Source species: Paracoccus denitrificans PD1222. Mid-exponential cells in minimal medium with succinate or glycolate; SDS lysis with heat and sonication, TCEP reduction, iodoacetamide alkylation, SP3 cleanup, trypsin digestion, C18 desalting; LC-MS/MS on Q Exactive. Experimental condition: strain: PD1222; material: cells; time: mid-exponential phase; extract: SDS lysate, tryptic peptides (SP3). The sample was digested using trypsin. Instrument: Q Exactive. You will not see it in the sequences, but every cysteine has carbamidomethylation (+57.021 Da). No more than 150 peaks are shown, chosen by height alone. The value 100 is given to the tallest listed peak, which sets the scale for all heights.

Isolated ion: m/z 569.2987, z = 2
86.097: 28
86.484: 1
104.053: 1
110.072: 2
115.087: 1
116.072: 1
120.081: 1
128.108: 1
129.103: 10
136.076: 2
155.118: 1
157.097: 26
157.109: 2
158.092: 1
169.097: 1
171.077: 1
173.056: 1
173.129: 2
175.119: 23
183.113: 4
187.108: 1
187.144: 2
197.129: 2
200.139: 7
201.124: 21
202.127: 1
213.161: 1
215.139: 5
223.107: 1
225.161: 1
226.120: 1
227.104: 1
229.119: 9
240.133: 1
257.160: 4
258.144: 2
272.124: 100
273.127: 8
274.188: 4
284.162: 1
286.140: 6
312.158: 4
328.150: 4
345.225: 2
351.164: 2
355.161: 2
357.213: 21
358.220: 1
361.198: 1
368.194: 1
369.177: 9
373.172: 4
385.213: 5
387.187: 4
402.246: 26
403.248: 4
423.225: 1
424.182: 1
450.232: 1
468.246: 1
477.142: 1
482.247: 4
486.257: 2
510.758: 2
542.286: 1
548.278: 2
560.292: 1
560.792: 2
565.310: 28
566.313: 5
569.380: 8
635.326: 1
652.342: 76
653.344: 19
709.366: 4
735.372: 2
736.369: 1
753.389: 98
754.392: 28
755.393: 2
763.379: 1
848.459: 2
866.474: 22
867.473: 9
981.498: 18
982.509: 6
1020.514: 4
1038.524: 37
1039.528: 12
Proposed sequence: VGDLTSYGAVR (99%)
PTMs: none | Elemental formula: C49H80N14O17 | Theoretical neutral mass: 1136.5826 Da | Explained intensity: 90% | Bonds covered: 10 of 10 | Protein match: MltA-interacting MipA family protein (Pden_1748, A1B2V1) | Observed mass: 1136.583 Da | Residues the ladder does not order: none
Peak labels: 272.124 b3 | 753.389 y7 | 652.342 y6 | 1038.524 y10 | 86.097 Imm-L/I | 565.310 y5 | 754.392 y7 13C | 402.246 y4 | 157.097 b2 | 175.119 y1 | 866.474 y8 | 201.124 int DL-CO | 357.213 a4 | 653.344 y6 13C | 981.498 y9 | 1039.528 y10 13C | 129.103 a2 | 229.119 int DL | 867.473 y8 13C | 273.127 b3 13C | 982.509 y9 13C | 286.140 int GDL | 566.313 y5 13C | 215.139 int LT | 385.213 b4 | 387.187 int GDLT | 403.248 y4 13C | 274.188 y2 | 482.247 y9-H2O²⁺ | 1020.514 y10-H2O | 257.160 y2-NH3 | 187.144 int LT-CO | 345.225 y3 | 197.129 int LT-H2O | 735.372 y7-H2O | 510.758 y10-H2O²⁺ | 755.393 y7 13C2 | 136.076 Imm-Y | 486.257 b5 | 560.792 prec-H2O²⁺ 13C | 548.278 y5-NH3 | 157.109 y1-H2O | 848.459 y8-H2O | 158.092 y1-NH3 | 173.056 int GD | 560.292 prec-H2O²⁺ | 358.220 a4 13C | 468.246 b5-H2O | 202.127 int DL-CO 13C | 368.194 y7-H2O²⁺